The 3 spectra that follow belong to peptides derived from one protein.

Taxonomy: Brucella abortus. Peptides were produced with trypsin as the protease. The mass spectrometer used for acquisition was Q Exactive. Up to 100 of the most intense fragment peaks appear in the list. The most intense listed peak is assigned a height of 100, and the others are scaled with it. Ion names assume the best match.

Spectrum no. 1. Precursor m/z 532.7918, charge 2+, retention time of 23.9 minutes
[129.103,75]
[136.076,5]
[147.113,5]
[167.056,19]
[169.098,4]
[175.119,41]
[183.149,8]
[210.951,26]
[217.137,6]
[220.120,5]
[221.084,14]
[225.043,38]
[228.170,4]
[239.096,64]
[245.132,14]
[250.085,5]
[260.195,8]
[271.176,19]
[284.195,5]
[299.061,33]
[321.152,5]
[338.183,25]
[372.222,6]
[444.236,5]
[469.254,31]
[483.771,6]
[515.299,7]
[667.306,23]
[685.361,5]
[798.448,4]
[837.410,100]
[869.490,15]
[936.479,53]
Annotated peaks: Y immonium 136.08 | y1+ 175.12 | b2+ 228.17 | y2-NH3+ 321.15 | y2+ 338.18 | y5+ 667.31 | y7+ 837.41 | y8+ 936.48
Call: KVGLAEEYR
Conf.: 99%
Other possibilities: none found
Looks chimeric with: VPALQANPQK [z=2] - y1+ 147.11 | y3+ 372.22 | y6+ 685.36 | y7+ 798.45 | y8+ 869.49

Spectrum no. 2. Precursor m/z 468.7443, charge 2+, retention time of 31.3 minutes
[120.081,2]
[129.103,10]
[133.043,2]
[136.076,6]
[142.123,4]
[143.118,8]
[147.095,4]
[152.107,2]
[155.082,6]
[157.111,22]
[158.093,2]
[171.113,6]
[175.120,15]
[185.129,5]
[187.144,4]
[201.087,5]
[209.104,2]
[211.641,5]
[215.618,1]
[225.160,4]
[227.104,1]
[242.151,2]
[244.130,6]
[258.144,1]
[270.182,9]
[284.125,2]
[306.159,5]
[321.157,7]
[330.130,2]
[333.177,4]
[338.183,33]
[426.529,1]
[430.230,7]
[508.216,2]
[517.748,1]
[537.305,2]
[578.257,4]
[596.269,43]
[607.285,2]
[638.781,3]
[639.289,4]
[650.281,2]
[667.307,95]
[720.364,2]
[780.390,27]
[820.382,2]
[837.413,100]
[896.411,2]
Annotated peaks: a2+ 129.10 | Y immonium 136.08 | internal-GL-CO 143.12 | y1-NH3+ 158.09 | internal-GL 171.11 | y1+ 175.12 | internal-LA 185.13 | internal-AE 201.09 | internal-GLA 242.15 | b3+ 270.18 | y2-NH3+ 321.16 | internal-AEE 330.13 | y2+ 338.18 | y4-H2O+ 578.26 | y4+ 596.27 | y5-NH3+ 650.28 | y5+ 667.31 | y6+ 780.39 | y7-NH3+ 820.38 | y7+ 837.41
Call: VGLAEEYR
Conf.: 99%
Other possibilities: none found

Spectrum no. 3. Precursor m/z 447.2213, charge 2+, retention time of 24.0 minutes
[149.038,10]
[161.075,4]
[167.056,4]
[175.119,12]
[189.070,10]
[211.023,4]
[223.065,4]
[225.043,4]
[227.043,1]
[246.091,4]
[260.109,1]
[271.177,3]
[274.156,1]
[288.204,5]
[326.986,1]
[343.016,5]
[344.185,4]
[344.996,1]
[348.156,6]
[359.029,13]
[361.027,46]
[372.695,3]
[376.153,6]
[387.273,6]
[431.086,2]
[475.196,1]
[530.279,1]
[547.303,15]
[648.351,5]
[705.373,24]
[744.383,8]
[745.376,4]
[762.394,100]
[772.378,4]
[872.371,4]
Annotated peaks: a2+ 161.08 | y1+ 175.12 | b2+ 189.07 | b3+ 246.09 | internal-C(cam)V 260.11 | y2-NH3+ 271.18 | y4++ 274.16 | y2+ 288.20 | y6-H2O++ 344.19 | y7-H2O++ 372.70 | y3+ 387.27 | y4-NH3+ 530.28 | y4+ 547.30 | y5+ 648.35 | y6+ 705.37 | y7-H2O+ 744.38 | y7+ 762.39
Call: MGGTC(cam)VIR
Conf.: 99%
Other possibilities: none found

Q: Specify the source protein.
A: Glutathione reductase (gor, Q57DB7).

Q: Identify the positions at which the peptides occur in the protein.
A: KVGLAEEYR (30-38), VGLAEEYR (31-38), MGGTCVIR (39-46).

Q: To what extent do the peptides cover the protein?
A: 4% of the sequence (17 out of 464 residues).